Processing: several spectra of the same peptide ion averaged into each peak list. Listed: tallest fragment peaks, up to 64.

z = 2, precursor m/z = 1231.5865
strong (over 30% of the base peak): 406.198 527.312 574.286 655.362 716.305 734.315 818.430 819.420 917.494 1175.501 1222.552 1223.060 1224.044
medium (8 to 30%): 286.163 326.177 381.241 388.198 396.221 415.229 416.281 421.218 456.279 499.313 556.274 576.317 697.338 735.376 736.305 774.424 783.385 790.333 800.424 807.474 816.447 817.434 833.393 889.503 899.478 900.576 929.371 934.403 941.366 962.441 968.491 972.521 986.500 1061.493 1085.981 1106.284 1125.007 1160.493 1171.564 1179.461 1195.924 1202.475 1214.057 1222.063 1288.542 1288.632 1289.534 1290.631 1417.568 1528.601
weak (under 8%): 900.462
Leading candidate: TLQALQYVQENPDEVC(cam)PAGW(ox)K (high)
Formula: C108H164N28O36S
Theoretical neutral mass: 2461.1584 Da
Cleavages seen: 12 of 20
Interpreted peaks:
y3 +GW(ox)K 406.20
y5 +PA 574.29
y6 +C(cam) 734.32
y7 +V 833.39
y8 +E 962.44
y11 +NPD 1288.54
y12 +E 1417.57
b5 527.31
b6 +Q 655.36
b7 +Y 818.43
b8 +V 917.49
b11 +QEN 1288.63
y3-18 388.20
y13-17 1528.60
b4-18 396.22
b7-18 800.42
b8-18 899.48
b8-17 900.46
a5 499.31
a8 889.50
precursor-18^2 1222.55
precursor-17^2 1223.06
b7 isotope 819.42
y11 isotope 1289.53

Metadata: The sample originates from Zea mays. Fragmentation was carried out by CID.